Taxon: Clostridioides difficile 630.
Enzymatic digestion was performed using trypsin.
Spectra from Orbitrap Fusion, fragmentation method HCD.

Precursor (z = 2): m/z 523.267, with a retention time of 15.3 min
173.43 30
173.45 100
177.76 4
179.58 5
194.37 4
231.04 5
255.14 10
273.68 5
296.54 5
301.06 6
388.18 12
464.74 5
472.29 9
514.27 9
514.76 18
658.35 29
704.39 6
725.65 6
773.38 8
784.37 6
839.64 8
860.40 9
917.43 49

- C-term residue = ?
  It is arginine (R).

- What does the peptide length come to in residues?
  10 residues.

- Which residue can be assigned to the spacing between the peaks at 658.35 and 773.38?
  The residue mass of aspartate (D) is 115.03, which matches the gap of 115.03.

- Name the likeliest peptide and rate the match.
  1. KGSDGEISPR 0.99

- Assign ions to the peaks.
  917.43: y9
658.35: y6
514.76: precursor-NH3++
388.18: b4
255.14: b3-H2O
514.27: precursor-H2O++
472.29: y4
773.38: y7